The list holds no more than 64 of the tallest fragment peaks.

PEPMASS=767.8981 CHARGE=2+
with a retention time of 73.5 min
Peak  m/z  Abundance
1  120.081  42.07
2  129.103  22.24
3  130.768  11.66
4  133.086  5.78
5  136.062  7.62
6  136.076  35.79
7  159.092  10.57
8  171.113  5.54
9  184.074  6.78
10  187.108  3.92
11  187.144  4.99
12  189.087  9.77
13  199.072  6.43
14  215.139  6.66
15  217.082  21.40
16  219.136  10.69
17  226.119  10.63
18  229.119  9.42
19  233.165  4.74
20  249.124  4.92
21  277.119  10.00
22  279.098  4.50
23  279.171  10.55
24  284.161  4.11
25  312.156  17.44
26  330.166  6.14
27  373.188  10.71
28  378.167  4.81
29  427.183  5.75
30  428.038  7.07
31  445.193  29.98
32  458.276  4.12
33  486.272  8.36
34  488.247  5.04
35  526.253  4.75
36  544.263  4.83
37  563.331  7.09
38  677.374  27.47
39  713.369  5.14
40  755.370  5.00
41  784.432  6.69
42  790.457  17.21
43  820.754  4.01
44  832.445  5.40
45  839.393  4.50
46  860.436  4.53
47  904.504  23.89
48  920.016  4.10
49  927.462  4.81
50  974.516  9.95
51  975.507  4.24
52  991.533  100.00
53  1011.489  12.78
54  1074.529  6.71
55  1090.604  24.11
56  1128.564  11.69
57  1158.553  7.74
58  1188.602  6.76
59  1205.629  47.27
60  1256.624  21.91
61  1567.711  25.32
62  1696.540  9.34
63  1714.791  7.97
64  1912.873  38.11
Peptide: DTIDVSNLNRQFL
Est. probability: 99%
Monoisotopic mass: 1533.7787 Da; Precursor mass error: +1.9 ppm; Matched intensity: 58%; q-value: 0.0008; Measured neutral mass: 1533.782 Da; Residues whose order the peaks leave open: D1-T2, F12-L13
Peak assignments: 279.171 is y2 | 563.331 is y4 | 677.374 is y5 | 790.457 is y6 | 904.504 is y7 | 991.533 is y8 | 1090.604 is y9 | 1205.629 is y10 | 217.082 is b2 | 330.166 is b3 | 445.193 is b4 | 544.263 is b5 | 1128.564 is b10 | 1256.624 is b11 | 974.516 is y8-NH3 | 1188.602 is y10-NH3 | 199.072 is b2-H2O | 312.156 is b3-H2O | 427.183 is b4-H2O | 526.253 is b5-H2O | 189.087 is a2 | 187.108 is internal VS | 187.144 is internal TI-CO | 215.139 is internal TI | 229.119 is internal ID | 120.081 is imm F

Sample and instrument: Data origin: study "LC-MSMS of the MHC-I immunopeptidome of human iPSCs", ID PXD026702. Material from Homo sapiens was analysed. These peptides were analyzed without prior protease digestion. Mass spectrometer used: Q Exactive HF.